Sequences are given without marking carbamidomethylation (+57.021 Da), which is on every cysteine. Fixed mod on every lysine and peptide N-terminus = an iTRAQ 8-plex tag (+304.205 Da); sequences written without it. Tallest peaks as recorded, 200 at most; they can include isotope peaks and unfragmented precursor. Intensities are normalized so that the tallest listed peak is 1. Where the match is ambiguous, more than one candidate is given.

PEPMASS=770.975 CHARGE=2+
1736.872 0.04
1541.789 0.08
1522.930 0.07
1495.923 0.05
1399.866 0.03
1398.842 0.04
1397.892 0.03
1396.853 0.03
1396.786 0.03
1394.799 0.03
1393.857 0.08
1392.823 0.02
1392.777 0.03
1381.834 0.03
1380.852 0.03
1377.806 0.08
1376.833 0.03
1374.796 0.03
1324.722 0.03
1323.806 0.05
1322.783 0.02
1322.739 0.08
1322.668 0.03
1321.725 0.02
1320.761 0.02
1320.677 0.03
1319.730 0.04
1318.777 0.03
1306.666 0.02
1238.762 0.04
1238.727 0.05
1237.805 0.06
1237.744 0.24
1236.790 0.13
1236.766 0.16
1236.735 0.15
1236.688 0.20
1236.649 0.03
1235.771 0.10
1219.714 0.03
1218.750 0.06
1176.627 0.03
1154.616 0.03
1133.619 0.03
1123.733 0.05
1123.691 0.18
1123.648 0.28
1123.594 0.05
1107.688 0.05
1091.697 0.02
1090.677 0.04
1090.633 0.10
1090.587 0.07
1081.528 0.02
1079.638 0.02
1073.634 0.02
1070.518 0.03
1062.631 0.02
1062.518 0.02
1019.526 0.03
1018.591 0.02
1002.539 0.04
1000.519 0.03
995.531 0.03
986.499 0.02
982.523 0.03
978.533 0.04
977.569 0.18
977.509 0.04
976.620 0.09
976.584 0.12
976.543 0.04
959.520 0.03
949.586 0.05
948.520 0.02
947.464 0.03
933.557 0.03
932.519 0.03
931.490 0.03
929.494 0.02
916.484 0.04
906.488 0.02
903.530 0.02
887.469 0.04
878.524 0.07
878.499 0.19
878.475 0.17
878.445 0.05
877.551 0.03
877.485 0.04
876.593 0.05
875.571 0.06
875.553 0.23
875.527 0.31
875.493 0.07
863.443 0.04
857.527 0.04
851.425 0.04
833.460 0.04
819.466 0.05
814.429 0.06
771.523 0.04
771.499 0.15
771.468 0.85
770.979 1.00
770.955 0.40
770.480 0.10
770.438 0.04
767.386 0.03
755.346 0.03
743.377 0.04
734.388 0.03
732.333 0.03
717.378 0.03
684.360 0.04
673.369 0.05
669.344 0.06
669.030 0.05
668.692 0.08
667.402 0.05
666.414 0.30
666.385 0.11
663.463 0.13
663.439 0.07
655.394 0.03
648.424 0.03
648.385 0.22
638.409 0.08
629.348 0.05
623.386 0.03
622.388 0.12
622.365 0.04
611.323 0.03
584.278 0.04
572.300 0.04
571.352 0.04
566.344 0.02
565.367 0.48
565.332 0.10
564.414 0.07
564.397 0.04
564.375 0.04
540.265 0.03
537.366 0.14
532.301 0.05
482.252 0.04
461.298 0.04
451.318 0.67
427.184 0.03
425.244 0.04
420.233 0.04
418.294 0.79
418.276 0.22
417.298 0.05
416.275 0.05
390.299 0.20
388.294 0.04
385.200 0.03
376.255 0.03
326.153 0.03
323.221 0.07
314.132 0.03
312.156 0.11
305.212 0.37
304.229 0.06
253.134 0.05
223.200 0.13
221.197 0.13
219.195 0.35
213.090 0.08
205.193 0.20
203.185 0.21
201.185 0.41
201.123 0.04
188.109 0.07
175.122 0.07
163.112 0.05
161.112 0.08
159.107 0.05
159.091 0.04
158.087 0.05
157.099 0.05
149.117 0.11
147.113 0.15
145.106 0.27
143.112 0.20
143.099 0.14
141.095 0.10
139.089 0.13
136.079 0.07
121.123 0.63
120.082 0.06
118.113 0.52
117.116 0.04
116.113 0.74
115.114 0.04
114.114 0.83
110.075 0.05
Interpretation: LFTPDVIK [99%]
Molecular formula: C59[13C]14H121N15[15N]2O18; Calculated monoisotopic mass: 1539.9486 Da; Matched intensity: 37%; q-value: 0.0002; Neutral mass: 1539.935 Da; Order not fixed by the main ion series: P4-D5
Annotation:
  114.114 tag reporter
  115.114 tag reporter
  116.113 tag reporter
  117.116 tag reporter
  118.113 tag reporter
  305.212 cleaved tag
  312.156 int. PDV
  314.132 int. TPD
  390.299 a1
  418.294 b1
  451.318 y1
  537.366 a2
  564.397 y2
  565.367 b2
  638.409 a3
  663.463 y3
  666.414 b3
  770.979 parent²⁺
  857.527 y5-H2O
  875.553 y5
  878.499 b5
  976.584 y6
  977.569 b6
  1090.633 b7
  1123.648 y7

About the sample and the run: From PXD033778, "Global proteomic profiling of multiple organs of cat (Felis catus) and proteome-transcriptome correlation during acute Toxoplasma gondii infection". In terms of species, the sample is from Felis catus. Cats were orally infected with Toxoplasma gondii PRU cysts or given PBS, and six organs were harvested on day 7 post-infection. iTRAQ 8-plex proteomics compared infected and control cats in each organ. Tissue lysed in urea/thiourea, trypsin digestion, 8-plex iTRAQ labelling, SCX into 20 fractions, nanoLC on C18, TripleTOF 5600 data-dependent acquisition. Sample details: time: 7 days post-infection. Cleaved with trypsin. Which instrument? TripleTOF 5600.